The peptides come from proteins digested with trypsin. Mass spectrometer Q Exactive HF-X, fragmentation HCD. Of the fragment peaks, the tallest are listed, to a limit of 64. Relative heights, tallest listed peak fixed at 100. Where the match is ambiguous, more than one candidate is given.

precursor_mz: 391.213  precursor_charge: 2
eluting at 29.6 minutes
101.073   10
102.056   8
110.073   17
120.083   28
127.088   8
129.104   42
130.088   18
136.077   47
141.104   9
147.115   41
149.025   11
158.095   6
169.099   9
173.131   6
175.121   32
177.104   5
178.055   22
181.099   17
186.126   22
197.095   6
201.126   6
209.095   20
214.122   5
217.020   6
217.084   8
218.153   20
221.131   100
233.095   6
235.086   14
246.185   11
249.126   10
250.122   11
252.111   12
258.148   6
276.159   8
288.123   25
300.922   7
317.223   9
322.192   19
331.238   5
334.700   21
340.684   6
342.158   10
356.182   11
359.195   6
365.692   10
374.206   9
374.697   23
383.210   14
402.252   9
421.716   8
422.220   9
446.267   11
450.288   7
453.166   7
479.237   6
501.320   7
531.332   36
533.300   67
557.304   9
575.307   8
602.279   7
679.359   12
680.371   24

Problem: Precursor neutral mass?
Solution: From (m/z − 1.00728) × 2 we get 780.411 Da.

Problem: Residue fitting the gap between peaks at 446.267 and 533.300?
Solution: They sit 87.033 apart, and that matches serine (S) (residue mass 87.032).

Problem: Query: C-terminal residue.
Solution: K, lysine.

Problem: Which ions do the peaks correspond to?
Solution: 221.131 a2, 533.300 y5, 129.104 y1-H2O, 147.115 y1, 120.083 immonium F, 288.123 int. SEA, 680.371 y6, 130.088 y1-NH3, 446.267 y4, 246.185 y2, 249.126 b2, 317.223 y3, 102.056 immonium E, 258.148 y5-H2O++

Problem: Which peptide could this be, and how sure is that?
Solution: TFSEAVK, 0.99